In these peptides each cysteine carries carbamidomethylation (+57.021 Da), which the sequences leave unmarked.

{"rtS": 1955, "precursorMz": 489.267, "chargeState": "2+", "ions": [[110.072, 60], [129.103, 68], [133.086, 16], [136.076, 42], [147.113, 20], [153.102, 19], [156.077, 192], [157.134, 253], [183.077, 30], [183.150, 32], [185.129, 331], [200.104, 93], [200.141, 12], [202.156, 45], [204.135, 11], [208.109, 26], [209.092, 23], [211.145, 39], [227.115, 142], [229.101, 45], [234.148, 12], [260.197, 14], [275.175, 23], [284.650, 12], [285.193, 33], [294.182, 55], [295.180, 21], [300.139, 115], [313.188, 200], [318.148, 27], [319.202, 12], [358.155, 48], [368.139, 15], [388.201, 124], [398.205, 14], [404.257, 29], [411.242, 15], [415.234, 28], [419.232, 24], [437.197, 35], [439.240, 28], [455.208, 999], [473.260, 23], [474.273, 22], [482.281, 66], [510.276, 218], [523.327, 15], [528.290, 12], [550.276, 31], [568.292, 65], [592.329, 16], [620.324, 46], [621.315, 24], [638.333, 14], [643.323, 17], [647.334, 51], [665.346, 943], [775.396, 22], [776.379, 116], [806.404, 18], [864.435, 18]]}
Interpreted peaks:
imm(H): 110.07
y(1): 156.08
a(2): 157.13
int(PL-CO): 183.15
b(2): 185.13
int(AQ): 200.10
int(PL): 211.15
y(2): 227.12
int(PM): 229.10
y(5)++: 284.65
a(3): 285.19
b(3)-H2O: 295.18
int(PMA): 300.14
b(3): 313.19
y(3): 358.16
y(4)-H2O: 437.20
int(PLPM): 439.24
y(4): 455.21
int(PLPMA): 510.28
b(5): 523.33
y(5): 568.29
y(6): 665.35
y(7)-NH3: 776.38
y(8): 864.44
Peptide candidates: {"LAQPLPMAH": "99%"}
Mods: none | Chemical formula: C44H72N12O11S | Theoretical neutral mass: 976.5164 Da | Share of listed intensity explained: 79% | Bonds covered: 8 of 8 | Species: Homo sapiens | Neutral mass: 976.519 Da | Order not fixed by the main ion series: none

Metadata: In terms of species, the sample is from Homo sapiens. The fragmentation method was HCD.